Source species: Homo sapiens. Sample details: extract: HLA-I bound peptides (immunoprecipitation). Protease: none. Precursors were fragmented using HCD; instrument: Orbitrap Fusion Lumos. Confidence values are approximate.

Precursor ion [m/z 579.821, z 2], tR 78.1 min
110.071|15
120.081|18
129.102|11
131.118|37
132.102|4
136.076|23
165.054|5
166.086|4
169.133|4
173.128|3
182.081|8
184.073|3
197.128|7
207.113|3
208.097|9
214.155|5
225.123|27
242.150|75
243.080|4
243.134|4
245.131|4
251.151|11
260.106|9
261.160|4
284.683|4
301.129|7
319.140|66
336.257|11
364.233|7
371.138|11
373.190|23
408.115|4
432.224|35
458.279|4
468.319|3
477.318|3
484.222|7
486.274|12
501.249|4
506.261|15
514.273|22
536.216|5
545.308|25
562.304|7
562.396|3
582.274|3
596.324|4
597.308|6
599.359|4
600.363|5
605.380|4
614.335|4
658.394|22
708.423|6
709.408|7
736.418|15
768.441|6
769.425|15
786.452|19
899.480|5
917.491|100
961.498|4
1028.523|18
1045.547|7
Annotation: y1 = 182.081, y2 = 319.140, y3 = 432.224, y4 = 545.308, y5 = 658.394, y6 = 786.452, y7 = 917.491, y8 = 1045.547, b2 = 242.150, b3 = 373.190, b4 = 501.249, b5 = 614.335, y2-H2O = 301.129, y6-NH3 = 769.425, y8-NH3 = 1028.523, b2-NH3 = 225.123, b4-NH3 = 484.222, b5-H2O = 596.324, b5-NH3 = 597.308, b6-H2O = 709.408, a2 = 214.155, int LH = 251.151, int QM = 260.106, int ILH = 364.233, int QLIL = 468.319, int LILH = 477.318, int MQLI = 486.274, immonium H = 110.071, immonium Y = 136.076
Call: LQMQLILHY
Confidence in the match: 99%
Competing matches: none
Modifications: none
Elemental formula: C54H87N13O13S
Calculated monoisotopic mass: 1157.6267 Da
Explained intensity: 68%
Bond coverage: 8 of 8
Measured neutral mass: 1157.627 Da